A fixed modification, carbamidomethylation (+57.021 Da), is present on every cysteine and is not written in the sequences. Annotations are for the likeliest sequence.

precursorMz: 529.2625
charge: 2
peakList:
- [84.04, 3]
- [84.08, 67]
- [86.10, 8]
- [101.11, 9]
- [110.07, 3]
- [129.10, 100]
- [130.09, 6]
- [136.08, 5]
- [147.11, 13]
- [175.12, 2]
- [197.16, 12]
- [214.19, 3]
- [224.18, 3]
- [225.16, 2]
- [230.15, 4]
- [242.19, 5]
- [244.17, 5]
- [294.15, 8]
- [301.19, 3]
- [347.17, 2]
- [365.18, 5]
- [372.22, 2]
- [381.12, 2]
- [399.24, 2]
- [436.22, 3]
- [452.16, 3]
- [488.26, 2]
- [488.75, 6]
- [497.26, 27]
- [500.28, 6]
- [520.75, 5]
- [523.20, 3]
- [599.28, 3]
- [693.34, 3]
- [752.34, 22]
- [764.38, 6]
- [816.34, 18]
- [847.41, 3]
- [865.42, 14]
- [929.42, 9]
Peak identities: 147.11 is y1; 294.15 is y2; 365.18 is y3; 436.22 is y4; 599.28 is y5; 816.34 is y7; 929.42 is y8; 242.19 is b2; 693.34 is b6; 347.17 is b6^2; 764.38 is b7; 129.10 is y1-H2O; 130.09 is y1-NH3; 230.15 is y2-CH4SO; 301.19 is y3-CH4SO; 372.22 is y4-CH4SO; 752.34 is y7-CH4SO; 865.42 is y8-CH4SO; 224.18 is b2-H2O; 225.16 is b2-NH3; 847.41 is b8-CH4SO; 101.11 is a1; 214.19 is a2; 497.26 is p-CH4SO^2; 520.75 is p-NH3^2; 381.12 is GCY internal; 452.16 is GCYA internal; 84.08 is imm. K-NH3; 86.10 is imm. L/I; 136.08 is imm. Y
First choice: KIGCYAAM[Oxidation]K (99%)
Mods: oxidation on M8
Elemental formula: C45H76N12O13S2
Calculated mass: 1056.5096 Da
Precursor error: +0.8 ppm
Source protein: Gigaxonin (GAN, Q9H2C0)
Organism: Homo sapiens
Measured neutral mass: 1056.510 Da
Stretches of unproven order: G3-C4

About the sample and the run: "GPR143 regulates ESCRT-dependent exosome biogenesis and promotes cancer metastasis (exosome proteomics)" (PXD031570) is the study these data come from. Species sampled: Homo sapiens. Recorded for this sample: strain: MCF7; material: exosomes. The mass spectrometer was Q Exactive.